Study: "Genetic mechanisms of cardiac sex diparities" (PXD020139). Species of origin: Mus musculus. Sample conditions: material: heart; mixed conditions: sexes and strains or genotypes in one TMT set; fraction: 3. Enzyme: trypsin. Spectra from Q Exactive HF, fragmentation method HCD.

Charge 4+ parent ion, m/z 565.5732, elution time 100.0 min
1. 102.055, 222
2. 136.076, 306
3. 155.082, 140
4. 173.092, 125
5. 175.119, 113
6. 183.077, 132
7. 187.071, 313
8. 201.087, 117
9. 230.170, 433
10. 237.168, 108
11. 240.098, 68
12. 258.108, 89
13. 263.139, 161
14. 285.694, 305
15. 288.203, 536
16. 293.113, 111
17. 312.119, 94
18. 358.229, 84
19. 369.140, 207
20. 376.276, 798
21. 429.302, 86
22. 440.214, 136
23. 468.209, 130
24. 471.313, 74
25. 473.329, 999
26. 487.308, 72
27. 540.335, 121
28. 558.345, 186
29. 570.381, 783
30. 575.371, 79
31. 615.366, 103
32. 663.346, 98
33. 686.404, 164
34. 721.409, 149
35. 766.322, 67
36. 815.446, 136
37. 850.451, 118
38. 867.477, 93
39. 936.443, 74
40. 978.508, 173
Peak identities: y2 (473.329), y1 (376.276), y3 (570.381), intact tag (230.170), int. EG (187.071), imm Y (136.076), y3(2+) (285.694), a1 (102.055), b4-H2O (369.140), int. EAK[+229.1629] (558.345), int. AK[+229.1629]EQ (686.404), int. VY (263.139), int. YEAK[+229.1629] (721.409), b2-H2O (183.077), b5-H2O (468.209), a2 (173.092), int. EAK[+229.1629]-H2O (540.335), b2 (201.087), int. YE (293.113), y2(2+) (237.168), int. K[+229.1629]EQ (615.366), b3-H2O (312.119), int. EQ (258.108), int. AK[+229.1629] (429.302), int. K[+229.1629]E (487.308), int. EQ-H2O (240.098)
Best match: EAEGVYEAK[+229.1629]EQLLPPK[+229.1629] (fairly confident, 85%)
Modifications: a TMT 6/10/11-plex tag on K9 and a TMT 6/10/11-plex tag on K16
Precursor mass error: +3.2 ppm
Bond coverage: 4 of 15
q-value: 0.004
Protein: Titin (Ttn, A2ASS6)
Protein positions: 20675-20690
Organism: Mus musculus
Precursor neutral mass: 2258.264 Da
Order not fixed by the main ion series: E1-A2, E3-L13